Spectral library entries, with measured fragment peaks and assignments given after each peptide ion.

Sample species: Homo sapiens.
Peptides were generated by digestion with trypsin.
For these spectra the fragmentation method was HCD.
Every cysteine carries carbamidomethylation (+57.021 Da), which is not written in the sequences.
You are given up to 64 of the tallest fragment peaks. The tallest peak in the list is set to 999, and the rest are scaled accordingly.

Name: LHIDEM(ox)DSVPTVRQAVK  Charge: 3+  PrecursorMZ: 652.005
101.071 40 Q immonium
110.071 133 H immonium
129.103 124 y1-H2O+
130.086 56 y1-NH3+
147.113 212 y1+
159.112 47 y3++
166.061 208
175.072 39
223.156 220 a2+
234.125 138
246.181 57 y2+
251.151 655 b2+
358.164 32 int IDE
364.232 136 b3+
378.175 33 b6++
435.691 83 b7++
441.271 55 y8-NH3++
449.778 470 y8++
451.882 31
465.207 39
470.202 72 b8-H2O++
479.209 105 b8++
514.738 43
542.831 53 y10++
593.321 49
594.178 37
608.310 50 b5+
614.313 168 y16+++
614.645 237 y16+++ iso1
627.353 41
630.686 76
640.662 30
642.840 39
643.333 57
655.399 40
738.400 54
752.455 72
755.360 43
763.912 67
795.894 250 y14++
796.913 56
799.397 30
801.513 58
816.434 30
820.440 122 y15-CH4SO++
820.935 141 y15-CH4SO++ iso1
852.440 288 y15++
853.462 106
854.938 54
855.444 69
870.392 101
881.555 67
898.549 999 y8+
900.575 77
904.470 31 b16++
939.389 129 b8-H2O+
940.405 31
957.400 212 b8+
958.431 73
997.656 52
1031.250 31
1038.481 40
1056.503 73
1444.833 32
Confidence: secure, 99%

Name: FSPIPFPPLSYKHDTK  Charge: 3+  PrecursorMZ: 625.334
110.072 37 H immonium
120.081 163 F immonium
129.103 76 y1-H2O+
136.076 58 Y immonium
147.113 43 y1+
159.092 25
162.091 48
175.119 44
183.149 436 int PI-CO
185.092 24 int SP
199.181 29
207.113 132 a2+
211.144 125 int PI
216.098 23
217.134 208 int PF-CO
227.175 26
235.107 52 b2+
245.129 155 int PF
248.160 149 y2+
249.161 39
284.009 29
298.176 30 int SPI
303.213 19
308.196 23 int PIP
313.024 30
314.150 85 b3-H2O+
332.162 23 b3+
376.211 23
417.248 24 a4+
445.245 26 b4+
469.740 26
477.254 43
477.590 59
496.990 27
500.246 41 y4+
520.267 35
529.271 28
544.790 81 y9++
575.793 19
584.311 128 y10-H2O++
584.813 132 y10-H2O++ iso1
593.317 999 y10++
666.845 42 y11++
667.350 49 y11++ iso1
686.385 41 int PPLSYK
696.328 33
706.368 20 y12-H2O++
715.377 163 y12++
715.879 189 y12++ iso1
743.065 46
750.374 28
771.915 19 y13++
772.421 22 y13++ iso1
773.408 22
790.392 20
791.403 24 y6+
841.422 20
878.441 39 y7+
938.473 87
991.514 27 y8+
1088.574 100 y9+
1182.593 20
1185.627 155 y10+
1430.753 22
Confidence: secure, 99%